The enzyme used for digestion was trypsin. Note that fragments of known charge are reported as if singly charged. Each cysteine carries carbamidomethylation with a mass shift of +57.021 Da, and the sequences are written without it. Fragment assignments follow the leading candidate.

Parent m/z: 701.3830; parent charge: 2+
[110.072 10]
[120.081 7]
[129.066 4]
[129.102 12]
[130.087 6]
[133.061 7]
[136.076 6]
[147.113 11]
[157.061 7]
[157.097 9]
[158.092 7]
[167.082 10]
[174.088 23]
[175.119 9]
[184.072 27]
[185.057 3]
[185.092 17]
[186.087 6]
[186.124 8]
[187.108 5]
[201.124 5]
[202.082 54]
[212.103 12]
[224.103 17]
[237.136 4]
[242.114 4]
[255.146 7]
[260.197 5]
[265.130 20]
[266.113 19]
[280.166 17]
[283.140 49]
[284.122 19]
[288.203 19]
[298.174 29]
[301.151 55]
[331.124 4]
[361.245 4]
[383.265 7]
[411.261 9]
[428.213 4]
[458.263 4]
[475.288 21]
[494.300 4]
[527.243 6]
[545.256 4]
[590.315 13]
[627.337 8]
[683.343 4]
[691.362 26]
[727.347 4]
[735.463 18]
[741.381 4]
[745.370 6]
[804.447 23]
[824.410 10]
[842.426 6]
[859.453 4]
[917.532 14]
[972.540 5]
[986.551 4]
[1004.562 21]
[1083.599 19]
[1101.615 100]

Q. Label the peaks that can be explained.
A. 1101.615 -> y10 | 301.151 -> b3 | 202.082 -> b2 | 283.140 -> b3-H2O | 298.174 -> int(PSL) | 184.072 -> b2-H2O | 691.362 -> y6 | 804.447 -> y7 | 174.088 -> a2 | 1004.562 -> y9 | 475.288 -> y4 | 284.122 -> b3-NH3 | 1083.599 -> y10-H2O | 185.092 -> int(PS) | 280.166 -> int(PSL-H2O) | 917.532 -> y8 | 590.315 -> y5 | 129.102 -> y1-H2O | 147.113 -> y1 | 167.082 -> int(PS-H2O) | 411.261 -> int(PSLL) | 157.097 -> int(PS-CO) | 627.337 -> int(PSLLTD) | 130.087 -> y1-NH3 | 187.108 -> int(SV) | 201.124 -> int(SL) | 260.197 -> y2 | 361.245 -> y3 | 986.551 -> y9-H2O | 458.263 -> y4-NH3 | 331.124 -> int(TDN) | 185.057 -> b2-NH3

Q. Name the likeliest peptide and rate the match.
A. NSVPSLLTDNTLK
Assignment confidence: 99%

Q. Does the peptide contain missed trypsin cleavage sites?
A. No missed sites.

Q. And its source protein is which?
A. non-specific serine/threonine protein kinase (LOC118273317, A0A9R0EN28, Spodoptera frugiperda), residues 36 to 48.

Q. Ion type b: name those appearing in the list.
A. b2 and b3.

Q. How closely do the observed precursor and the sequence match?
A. The computed m/z is 701.3828; the error is therefore +0.2 ppm.